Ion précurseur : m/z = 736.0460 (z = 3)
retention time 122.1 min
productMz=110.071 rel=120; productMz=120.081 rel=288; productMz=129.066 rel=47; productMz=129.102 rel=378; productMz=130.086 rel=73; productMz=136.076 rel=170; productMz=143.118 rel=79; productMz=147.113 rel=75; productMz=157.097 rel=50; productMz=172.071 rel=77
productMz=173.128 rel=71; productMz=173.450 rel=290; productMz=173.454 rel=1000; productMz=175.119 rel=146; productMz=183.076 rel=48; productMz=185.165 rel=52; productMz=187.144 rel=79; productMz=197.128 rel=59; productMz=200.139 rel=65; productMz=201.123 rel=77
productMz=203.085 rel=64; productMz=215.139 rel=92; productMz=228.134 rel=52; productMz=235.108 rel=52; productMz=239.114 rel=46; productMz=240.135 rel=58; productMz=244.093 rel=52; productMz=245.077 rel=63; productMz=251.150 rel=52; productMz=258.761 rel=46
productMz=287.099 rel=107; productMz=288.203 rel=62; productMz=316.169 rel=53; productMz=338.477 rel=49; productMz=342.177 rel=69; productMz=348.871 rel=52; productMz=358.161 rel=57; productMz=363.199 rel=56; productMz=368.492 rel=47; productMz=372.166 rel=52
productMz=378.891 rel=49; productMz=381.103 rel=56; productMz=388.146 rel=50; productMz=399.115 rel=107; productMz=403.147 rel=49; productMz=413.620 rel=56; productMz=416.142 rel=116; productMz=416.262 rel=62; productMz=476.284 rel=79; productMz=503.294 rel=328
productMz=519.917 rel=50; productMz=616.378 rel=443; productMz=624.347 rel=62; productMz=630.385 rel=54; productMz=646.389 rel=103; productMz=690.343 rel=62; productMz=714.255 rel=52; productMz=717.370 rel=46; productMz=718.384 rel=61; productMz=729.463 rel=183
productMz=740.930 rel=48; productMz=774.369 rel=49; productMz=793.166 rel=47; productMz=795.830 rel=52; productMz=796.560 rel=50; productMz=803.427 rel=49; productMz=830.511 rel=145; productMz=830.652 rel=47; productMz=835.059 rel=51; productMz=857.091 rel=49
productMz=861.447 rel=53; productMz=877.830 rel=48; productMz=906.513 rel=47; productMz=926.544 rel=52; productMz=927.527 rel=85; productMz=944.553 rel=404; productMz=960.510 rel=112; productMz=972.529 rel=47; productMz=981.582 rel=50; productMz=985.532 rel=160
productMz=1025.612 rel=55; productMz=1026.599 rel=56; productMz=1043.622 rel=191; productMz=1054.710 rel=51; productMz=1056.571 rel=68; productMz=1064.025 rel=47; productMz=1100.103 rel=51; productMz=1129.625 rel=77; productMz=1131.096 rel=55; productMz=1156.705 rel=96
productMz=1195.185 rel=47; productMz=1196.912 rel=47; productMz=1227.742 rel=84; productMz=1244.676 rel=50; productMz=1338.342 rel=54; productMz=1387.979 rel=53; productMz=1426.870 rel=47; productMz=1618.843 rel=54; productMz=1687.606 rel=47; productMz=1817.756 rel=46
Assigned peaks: 175.119 [y1]; 288.203 [y2]; 416.262 [y3]; 503.294 [y4]; 616.378 [y5]; 729.463 [y6]; 830.511 [y7]; 944.553 [y8]; 1043.622 [y9]; 1156.705 [y10]; 1227.742 [y11]; 960.510 [y17++]; 172.071 [b2]; 287.099 [b3]; 416.142 [b4]; 926.544 [y8-H2O]; 927.527 [y8-NH3]; 1025.612 [y9-H2O]; 1026.599 [y9-NH3]; 399.115 [b4-NH3]; 388.146 [a4]; 316.169 [int. MAI]; 358.161 [int. DEI]
Peptide call: GNDEITSMMAIVNTLLSQLR (prob. 0.99)
Modifications: none; Theoretical neutral mass: 2205.1133 Da; Precursor mass error: +1.3 ppm; Protein match: Methyl-accepting chemotaxis protein (SMUL_2588, A0AA86ANV7); Residues: 232-251; Protein's organism: Sulfurospirillum multivorans; Neutral mass: 2205.116 Da

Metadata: The study's record names Sulfurospirillum multivorans and Sulfurospirillum cavolei NBRC 109482. Experimental condition: material: cells; extract: crude extract, short SDS gel cleanup. Digestion protease: trypsin. Fragment spectra were generated by HCD and measured on Orbitrap Fusion.